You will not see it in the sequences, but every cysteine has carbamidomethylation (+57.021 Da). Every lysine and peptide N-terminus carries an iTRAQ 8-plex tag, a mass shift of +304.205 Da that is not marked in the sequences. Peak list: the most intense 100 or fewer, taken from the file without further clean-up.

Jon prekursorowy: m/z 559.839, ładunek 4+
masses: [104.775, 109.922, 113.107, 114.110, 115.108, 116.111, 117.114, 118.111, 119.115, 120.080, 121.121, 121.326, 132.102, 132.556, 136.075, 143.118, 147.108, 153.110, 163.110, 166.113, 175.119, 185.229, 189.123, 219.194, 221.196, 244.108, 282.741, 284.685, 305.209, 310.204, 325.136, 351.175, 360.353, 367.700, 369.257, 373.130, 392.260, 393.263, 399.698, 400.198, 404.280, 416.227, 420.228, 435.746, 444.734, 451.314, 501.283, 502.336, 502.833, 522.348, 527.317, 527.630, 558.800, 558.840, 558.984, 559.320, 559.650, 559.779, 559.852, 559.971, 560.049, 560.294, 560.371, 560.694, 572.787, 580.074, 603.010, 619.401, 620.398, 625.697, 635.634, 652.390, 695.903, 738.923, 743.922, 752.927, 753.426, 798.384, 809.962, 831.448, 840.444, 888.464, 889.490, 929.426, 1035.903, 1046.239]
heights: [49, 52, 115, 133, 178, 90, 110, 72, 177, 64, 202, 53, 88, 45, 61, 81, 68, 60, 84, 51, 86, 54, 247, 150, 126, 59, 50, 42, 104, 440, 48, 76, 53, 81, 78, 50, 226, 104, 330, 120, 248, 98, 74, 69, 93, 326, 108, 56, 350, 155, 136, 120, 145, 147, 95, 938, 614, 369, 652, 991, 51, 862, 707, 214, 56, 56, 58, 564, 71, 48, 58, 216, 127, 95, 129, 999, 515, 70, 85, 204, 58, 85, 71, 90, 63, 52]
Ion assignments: tag reporter 113.11; tag reporter 114.11; tag reporter 115.11; tag reporter 116.11; tag reporter 117.11; tag reporter 118.11; tag reporter 119.12; tag reporter 121.12; whole tag 305.21; y3++ 310.20; b1++ 369.26; y1 451.31; b4++ 502.83; y2 522.35; y3 619.40; b7++ 652.39; b8++ 695.90; b9-H2O++ 743.92; b9++ 752.93; b9++ iso1 753.43
Candidate sequences: {"KGPLPSDSNIPAK": "99%"}
Mods: only the fixed ones
Molecular formula: C79[13C]21H170N25[15N]3O28
Calculated mass: 2235.3355 Da
Explained intensity: 32%
Bonds covered: 8 of 12
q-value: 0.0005
From protein: leucine--tRNA ligase (PTTT1_LOCUS47273, A0A8J9XBW5)
Location: 569-581
Residues the ladder does not order: G2-L4, P5-D7

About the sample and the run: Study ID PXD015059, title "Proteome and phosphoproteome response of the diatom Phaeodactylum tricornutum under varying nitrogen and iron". The sample analysed here came from Phaeodactylum tricornutum. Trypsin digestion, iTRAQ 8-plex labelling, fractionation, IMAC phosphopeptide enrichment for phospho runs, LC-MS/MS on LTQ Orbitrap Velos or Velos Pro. Sample details: material: cells. enzyme=trypsin. Spectra from LTQ Orbitrap Velos.